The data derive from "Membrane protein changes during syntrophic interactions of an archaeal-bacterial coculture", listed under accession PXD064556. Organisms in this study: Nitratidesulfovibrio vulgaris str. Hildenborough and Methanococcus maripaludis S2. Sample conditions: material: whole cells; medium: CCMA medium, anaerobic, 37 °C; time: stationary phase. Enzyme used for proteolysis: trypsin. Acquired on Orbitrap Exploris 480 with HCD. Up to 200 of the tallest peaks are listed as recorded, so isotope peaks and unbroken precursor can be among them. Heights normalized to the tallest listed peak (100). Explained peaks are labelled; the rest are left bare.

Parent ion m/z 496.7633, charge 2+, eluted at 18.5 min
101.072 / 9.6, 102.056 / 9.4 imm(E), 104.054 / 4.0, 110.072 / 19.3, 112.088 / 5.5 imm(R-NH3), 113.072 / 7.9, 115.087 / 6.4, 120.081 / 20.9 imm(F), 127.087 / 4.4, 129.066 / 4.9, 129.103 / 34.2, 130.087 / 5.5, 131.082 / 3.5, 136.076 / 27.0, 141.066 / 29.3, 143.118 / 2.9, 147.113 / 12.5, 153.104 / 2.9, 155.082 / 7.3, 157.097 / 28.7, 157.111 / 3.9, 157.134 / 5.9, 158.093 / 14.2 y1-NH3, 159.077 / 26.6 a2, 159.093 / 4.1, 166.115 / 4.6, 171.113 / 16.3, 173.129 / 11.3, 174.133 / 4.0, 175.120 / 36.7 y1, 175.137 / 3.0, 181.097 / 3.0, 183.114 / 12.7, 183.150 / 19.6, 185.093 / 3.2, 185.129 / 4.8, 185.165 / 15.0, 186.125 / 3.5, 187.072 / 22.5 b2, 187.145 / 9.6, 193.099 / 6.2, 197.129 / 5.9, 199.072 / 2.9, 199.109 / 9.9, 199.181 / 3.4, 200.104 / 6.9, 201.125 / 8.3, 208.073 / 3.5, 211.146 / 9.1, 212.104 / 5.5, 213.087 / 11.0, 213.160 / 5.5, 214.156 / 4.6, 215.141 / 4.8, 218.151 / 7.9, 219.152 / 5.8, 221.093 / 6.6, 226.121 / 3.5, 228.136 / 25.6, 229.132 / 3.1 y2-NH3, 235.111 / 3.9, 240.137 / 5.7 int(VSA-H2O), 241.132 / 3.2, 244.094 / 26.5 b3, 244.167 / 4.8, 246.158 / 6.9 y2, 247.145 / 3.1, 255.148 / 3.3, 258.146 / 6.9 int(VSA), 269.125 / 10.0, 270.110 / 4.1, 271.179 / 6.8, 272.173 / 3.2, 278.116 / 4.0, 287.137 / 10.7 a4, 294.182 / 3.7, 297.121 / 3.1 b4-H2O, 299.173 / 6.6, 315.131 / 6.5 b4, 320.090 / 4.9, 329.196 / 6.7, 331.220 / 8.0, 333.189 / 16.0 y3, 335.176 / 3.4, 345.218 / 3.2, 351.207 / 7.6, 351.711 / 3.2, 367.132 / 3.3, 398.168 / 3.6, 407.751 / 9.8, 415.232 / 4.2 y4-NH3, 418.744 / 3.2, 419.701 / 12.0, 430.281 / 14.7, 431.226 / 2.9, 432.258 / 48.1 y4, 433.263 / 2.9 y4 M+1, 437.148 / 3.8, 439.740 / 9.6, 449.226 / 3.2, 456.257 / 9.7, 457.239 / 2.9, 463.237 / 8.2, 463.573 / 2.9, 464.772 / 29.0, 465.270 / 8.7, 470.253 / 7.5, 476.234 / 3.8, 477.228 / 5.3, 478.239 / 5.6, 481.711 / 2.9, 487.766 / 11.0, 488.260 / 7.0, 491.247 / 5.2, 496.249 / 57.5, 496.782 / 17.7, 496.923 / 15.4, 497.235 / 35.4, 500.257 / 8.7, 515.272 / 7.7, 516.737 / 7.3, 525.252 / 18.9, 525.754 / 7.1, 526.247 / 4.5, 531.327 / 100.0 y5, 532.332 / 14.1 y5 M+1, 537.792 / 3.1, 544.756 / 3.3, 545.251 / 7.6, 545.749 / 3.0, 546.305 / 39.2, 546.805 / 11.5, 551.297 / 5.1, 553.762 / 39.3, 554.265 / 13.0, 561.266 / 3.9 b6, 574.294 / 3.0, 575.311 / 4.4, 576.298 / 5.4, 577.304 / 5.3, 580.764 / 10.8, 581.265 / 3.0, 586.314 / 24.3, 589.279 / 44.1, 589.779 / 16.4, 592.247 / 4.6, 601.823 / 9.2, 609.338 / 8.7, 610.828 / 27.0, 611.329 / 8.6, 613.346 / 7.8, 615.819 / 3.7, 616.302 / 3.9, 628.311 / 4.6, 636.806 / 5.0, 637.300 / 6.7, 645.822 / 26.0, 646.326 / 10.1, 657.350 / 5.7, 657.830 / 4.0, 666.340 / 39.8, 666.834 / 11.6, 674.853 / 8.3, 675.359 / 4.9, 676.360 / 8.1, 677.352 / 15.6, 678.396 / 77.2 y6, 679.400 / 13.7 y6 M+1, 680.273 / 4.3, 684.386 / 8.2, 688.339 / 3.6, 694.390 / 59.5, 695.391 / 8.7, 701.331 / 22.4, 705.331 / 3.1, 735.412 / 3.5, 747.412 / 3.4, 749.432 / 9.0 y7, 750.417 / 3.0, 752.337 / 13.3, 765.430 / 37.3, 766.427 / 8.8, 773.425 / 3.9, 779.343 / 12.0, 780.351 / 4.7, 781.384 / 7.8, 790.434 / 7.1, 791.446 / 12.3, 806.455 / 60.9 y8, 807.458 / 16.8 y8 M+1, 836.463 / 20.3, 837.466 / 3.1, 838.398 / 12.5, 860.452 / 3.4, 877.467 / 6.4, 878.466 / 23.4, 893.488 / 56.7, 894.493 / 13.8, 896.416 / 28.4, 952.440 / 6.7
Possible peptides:
  GEGAFVVSAR [99%]
Molecular formula: C43H69N13O14 | Theoretical neutral mass: 991.5087 Da | Matched intensity: 24% | From protein: Glu/Leu/Phe/Val dehydrogenase family protein (DVU_0964, Q72DG5) | Location: 701-710
Likely co-fragmented peptide: VGAAYTALAR [z=2] - 157.097 b2; 228.136 b3; 299.173 b4; 430.281 y4; 694.390 y6; 765.430 y7; 836.463 y8; 893.488 y9